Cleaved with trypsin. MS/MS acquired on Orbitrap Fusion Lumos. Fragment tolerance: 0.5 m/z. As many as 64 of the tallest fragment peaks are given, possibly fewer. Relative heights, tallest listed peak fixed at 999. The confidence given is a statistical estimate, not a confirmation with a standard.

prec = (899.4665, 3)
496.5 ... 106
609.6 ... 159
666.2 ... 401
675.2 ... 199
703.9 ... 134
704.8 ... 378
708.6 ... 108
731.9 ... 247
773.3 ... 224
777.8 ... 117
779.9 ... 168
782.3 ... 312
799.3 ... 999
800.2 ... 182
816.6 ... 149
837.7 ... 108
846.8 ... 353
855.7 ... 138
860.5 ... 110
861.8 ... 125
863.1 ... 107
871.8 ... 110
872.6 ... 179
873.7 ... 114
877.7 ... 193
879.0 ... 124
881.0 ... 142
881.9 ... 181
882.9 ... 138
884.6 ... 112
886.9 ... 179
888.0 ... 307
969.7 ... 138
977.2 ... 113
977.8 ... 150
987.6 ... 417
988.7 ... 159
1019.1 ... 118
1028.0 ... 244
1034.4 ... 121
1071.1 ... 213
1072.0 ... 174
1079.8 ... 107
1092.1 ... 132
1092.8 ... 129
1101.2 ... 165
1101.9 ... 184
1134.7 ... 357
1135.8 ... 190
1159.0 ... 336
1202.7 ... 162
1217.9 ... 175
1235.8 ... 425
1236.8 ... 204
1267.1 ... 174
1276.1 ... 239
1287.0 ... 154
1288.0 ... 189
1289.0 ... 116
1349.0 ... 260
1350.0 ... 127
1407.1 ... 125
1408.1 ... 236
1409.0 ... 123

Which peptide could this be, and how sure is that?
#1 ALSHSVLPTLESIITFDQTFDSFK | 99%

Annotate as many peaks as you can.
mz,ion
496.5,y4 or b5
666.2,b13-18^2+
675.2,b13^2+ or y11^2+
708.6,b7
731.9,b14^2+ or y12^2+
782.3,b15^2+
846.8,b16-18^2+
855.7,b16^2+
872.6,y7
873.7,y7 isotope
969.7,y8-18
977.2,b18^2+
987.6,y8
988.7,y8 isotope
1028.0,b19^2+
1101.2,y19^2+ or b20^2+
1134.7,y9
1135.8,y9 isotope
1159.0,b21^2+
1217.9,b12-18 or y10-18
1235.8,y10
1236.8,y10 isotope
1276.1,b23^2+
1349.0,b13
1350.0,b13 isotope

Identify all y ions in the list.
y7, y8, y9 and y10.

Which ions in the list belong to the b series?
b7, b13, b15, b16, b18, b19, b21 and b23.

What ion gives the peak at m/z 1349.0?
m/z 1349.0: b13, the first 13 residues (ALSHSVLPTLESI), charge 1+.

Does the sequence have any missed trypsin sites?
None.